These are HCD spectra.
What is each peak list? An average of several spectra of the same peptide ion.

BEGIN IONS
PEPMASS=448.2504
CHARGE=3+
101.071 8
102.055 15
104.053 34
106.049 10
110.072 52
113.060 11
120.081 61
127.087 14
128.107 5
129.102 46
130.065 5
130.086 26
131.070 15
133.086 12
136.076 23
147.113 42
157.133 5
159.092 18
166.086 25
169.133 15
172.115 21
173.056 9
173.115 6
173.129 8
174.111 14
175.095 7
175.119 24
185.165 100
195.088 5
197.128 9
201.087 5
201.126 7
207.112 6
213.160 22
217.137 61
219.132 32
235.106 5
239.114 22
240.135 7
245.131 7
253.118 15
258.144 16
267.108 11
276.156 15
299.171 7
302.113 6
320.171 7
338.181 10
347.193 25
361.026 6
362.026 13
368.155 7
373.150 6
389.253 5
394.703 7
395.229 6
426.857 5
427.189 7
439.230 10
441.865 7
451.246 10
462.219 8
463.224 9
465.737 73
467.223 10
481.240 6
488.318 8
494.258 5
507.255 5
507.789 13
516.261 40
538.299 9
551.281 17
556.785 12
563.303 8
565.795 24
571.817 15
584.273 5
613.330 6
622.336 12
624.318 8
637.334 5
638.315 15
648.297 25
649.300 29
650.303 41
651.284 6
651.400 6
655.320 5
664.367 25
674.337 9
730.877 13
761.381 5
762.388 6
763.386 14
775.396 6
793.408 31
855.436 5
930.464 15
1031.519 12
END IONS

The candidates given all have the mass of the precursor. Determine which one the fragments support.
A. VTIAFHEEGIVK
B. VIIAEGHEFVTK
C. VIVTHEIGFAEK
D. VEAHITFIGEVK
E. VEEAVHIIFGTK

C fits best.

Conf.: 99%
Labelled peaks: 147.11 = y1, 276.16 = y2, 347.19 = y3, 494.26 = y4, 551.28 = y5, 664.37 = y6, 793.41 = y7, 930.46 = y8, 465.74 = y8++, 1031.52 = y9, 516.26 = y9++, 565.80 = y10++, 622.34 = y11++, 213.16 = b2, 129.10 = y1-H2O, 130.09 = y1-NH3, 258.14 = y2-H2O, 775.40 = y7-H2O, 507.26 = y9-H2O++, 556.79 = y10-H2O++, 613.33 = y11-H2O++, 185.17 = a2, 173.13 = int. VT-CO, 201.09 = int. AE, 201.13 = int. VT, 239.11 = int. TH, 267.11 = int. HE, 320.17 = int. VTH-H2O, 338.18 = int. VTH, 368.16 = int. THE, 467.22 = int. VTHE, 481.24 = int. THEI, 102.06 = Imm-E, 110.07 = Imm-H, 120.08 = Imm-F